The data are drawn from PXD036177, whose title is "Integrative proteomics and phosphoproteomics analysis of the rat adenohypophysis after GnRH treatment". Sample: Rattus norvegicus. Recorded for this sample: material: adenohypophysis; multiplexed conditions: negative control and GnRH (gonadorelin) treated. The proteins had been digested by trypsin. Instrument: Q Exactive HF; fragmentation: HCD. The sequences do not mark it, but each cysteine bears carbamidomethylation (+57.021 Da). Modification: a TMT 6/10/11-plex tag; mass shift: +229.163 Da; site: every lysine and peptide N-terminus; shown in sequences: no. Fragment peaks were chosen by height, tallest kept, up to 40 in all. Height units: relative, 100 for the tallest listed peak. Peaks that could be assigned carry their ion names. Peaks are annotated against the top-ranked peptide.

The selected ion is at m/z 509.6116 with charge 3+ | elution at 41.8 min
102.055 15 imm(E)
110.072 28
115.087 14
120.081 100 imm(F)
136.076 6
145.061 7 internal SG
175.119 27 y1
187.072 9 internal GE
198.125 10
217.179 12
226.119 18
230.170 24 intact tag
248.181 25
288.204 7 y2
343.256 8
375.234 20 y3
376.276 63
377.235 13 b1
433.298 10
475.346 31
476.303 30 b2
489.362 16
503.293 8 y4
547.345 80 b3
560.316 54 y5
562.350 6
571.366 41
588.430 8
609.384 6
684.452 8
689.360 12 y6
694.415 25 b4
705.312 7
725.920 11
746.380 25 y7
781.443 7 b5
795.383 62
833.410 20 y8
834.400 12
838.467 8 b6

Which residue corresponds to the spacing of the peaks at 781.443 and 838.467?
The difference is 57.024, which corresponds to glycine (G), residue mass 57.021.

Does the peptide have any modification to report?
No, there is none to report.

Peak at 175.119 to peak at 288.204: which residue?
Observed 113.085, residue mass 113.084, matched to leucine or isoleucine (L/I).

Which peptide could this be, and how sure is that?
FVAFSGEGQSLR, 99%

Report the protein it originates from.
Ubiquitin recognition factor in ER-associated degradation protein 1 (Ufd1, Q9ES53), residues 290 to 301.

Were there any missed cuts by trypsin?
Zero.

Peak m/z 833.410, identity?
The peak at m/z 833.410 is y8: the last 8 residues (SGEGQSLR), charge 1+.